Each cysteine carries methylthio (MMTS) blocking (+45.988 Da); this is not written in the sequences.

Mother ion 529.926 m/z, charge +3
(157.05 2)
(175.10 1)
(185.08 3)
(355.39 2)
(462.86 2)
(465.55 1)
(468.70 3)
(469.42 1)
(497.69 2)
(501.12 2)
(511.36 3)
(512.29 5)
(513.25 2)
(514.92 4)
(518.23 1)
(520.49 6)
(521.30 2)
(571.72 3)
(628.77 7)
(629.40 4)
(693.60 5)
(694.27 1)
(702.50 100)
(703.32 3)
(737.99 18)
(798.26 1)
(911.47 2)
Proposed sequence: LAFNSTSQYADKDK - fairly high, 90%
Calculated monoisotopic mass: 1586.7577 Da
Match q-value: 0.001
Source protein: Mitochondrial-processing peptidase subunit alpha (BEMITA_LOCUS7211, A0A9P0F3L7)
Organism: Bemisia tabaci
Fragment matches: 185.08: b2, 497.69: b9-H2O²⁺, 571.72: y10²⁺, 628.77: y11²⁺, 702.50: y12²⁺, 737.99: y13²⁺

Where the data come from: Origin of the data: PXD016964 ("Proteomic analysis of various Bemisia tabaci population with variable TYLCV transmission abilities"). Sample from Bemisia tabaci. Experimental condition: material: whole adult insects; medium: cotton seedlings. Proteins were proteolysed with trypsin. The instrument was LTQ Orbitrap Velos. Fragment m/z values are accurate only to about 0.5.